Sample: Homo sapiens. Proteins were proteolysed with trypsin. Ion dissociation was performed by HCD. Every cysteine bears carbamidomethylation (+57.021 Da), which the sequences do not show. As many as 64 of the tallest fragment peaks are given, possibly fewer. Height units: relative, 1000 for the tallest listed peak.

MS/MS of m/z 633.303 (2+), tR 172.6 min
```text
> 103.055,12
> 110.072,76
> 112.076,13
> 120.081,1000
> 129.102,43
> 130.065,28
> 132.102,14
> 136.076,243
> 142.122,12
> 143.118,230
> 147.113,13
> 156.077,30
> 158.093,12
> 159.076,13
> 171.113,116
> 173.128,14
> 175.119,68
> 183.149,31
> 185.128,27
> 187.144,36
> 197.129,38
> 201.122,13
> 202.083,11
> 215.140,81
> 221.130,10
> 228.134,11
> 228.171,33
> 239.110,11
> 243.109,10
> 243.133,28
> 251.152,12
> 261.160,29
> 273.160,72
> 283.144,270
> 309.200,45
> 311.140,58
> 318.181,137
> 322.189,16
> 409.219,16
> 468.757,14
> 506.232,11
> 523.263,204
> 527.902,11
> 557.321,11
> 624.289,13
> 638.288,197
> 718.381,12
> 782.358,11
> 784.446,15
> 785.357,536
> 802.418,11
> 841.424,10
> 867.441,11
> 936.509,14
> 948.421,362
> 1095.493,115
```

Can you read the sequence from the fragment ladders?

With a charge of 2+, the precursor at m/z 633.303 amounts to 1264.591 Da as a neutral molecule.

From a start of water plus a proton (19.018), the y ions read from the C-terminal end:
y1 175.119: +156.101 = R
y2 322.189: +147.070 = F
y3 409.219: +87.030 = S
y4 523.263: +114.044 = N
y5 638.288: +115.025 = D
y6 785.357: +147.069 = F
y7 948.421: +163.064 = Y
y8 1095.493: +147.072 = F
From the final y ion to the whole peptide (MH+): 170.11 = a gap consistent with A + V, or G + L/I

b ladder, read from the N-terminal end, beginning with a proton (1.007):
b2 171.113: +170.106 = a gap consistent with A + V, or G + L/I
b3 318.181: +147.068 = F

The steps fix {170.106}FYFDNSFR, where a mass stands for residues that they leave open.

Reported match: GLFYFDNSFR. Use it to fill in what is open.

The gap of 170.106 is GL, calculated 170.106.
Its calculated mass is 1264.588 Da, and the precursor gives 1264.591.

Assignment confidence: almost certain
Matched peaks: 120.081 imm F | 785.357 y6 | 948.421 y7 | 283.144 internal FY-CO | 136.076 imm Y | 143.118 a2 | 523.263 y4 | 638.288 y5 | 318.181 b3 | 171.113 b2 | 1095.493 y8 | 175.119 y1 | 311.140 internal FY | 261.160 internal LF | 409.219 y3 | 322.189 y2 | 624.289 precursor-H2O²⁺ | 158.093 y1-NH3 | 202.083 internal NS | 506.232 y4-NH3